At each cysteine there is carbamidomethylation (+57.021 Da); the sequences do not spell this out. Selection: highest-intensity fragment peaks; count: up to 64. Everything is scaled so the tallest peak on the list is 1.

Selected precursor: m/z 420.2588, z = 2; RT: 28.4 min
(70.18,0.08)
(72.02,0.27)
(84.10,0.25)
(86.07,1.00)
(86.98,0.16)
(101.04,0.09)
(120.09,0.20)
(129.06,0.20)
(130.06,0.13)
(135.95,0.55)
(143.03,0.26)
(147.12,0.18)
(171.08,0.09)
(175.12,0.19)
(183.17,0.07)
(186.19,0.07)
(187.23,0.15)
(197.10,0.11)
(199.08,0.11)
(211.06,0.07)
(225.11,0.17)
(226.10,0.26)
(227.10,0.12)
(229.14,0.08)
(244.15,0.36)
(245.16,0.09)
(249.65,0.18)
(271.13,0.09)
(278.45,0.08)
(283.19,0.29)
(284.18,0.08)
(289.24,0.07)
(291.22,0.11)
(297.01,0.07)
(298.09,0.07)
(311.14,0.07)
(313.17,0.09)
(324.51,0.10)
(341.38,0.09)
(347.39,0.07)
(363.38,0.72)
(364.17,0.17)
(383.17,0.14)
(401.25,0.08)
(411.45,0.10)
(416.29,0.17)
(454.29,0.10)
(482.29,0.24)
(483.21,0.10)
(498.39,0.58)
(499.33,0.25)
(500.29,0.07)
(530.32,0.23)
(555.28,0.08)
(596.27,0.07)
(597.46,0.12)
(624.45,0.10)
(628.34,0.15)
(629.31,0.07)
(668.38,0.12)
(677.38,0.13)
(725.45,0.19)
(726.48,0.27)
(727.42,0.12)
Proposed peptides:
- LPEGVVPK isolated at M+1, 85%
- KDPRVPK, 10%
More than one sequence is compatible with the scan.
Monoisotopic mass: 837.4960 Da
Interpreted peaks for the first candidate:
(70.18,0.08) = Imm-P
(72.02,0.27) = Imm-V
(84.10,0.25) = unknown
(86.07,1.00) = unknown
(86.98,0.16) = unknown
(101.04,0.09) = unknown
(120.09,0.20) = unknown
(129.06,0.20) = y1-H2O
(130.06,0.13) = unknown
(135.95,0.55) = unknown
(143.03,0.26) = unknown
(147.12,0.18) = y1
(171.08,0.09) = unknown
(175.12,0.19) = unknown
(183.17,0.07) = a2
(186.19,0.07) = unknown
(187.23,0.15) = unknown
(197.10,0.11) = unknown
(199.08,0.11) = unknown
(211.06,0.07) = b2
(225.11,0.17) = unknown
(226.10,0.26) = unknown
(227.10,0.12) = unknown
(229.14,0.08) = unknown
(244.15,0.36) = y2
(245.16,0.09) = unknown
(249.65,0.18) = unknown
(271.13,0.09) = unknown
(278.45,0.08) = unknown
(283.19,0.29) = unknown
(284.18,0.08) = unknown
(289.24,0.07) = unknown
(291.22,0.11) = unknown
(297.01,0.07) = unknown
(298.09,0.07) = unknown
(311.14,0.07) = unknown
(313.17,0.09) = unknown
(324.51,0.10) = unknown
(341.38,0.09) = unknown
(347.39,0.07) = unknown
(363.38,0.72) = y7^2
(364.17,0.17) = unknown
(383.17,0.14) = unknown
(401.25,0.08) = unknown
(411.45,0.10) = unknown
(416.29,0.17) = unknown
(454.29,0.10) = unknown
(482.29,0.24) = y5-NH3
(483.21,0.10) = y5-NH3+i
(498.39,0.58) = unknown
(499.33,0.25) = y5
(500.29,0.07) = y5+i
(530.32,0.23) = unknown
(555.28,0.08) = unknown
(596.27,0.07) = unknown
(597.46,0.12) = unknown
(624.45,0.10) = unknown
(628.34,0.15) = y6
(629.31,0.07) = y6+i
(668.38,0.12) = unknown
(677.38,0.13) = unknown
(725.45,0.19) = y7
(726.48,0.27) = unknown
(727.42,0.12) = unknown

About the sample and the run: Derived from Homo sapiens. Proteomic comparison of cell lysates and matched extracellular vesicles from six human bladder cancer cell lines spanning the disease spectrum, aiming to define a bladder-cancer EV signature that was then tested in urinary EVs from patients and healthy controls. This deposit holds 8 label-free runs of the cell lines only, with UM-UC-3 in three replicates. Enzymatic digestion was performed using trypsin. Fragment spectra were generated by HCD and measured on Orbitrap Eclipse. MS2 resolution: low (0.5 m/z tolerance).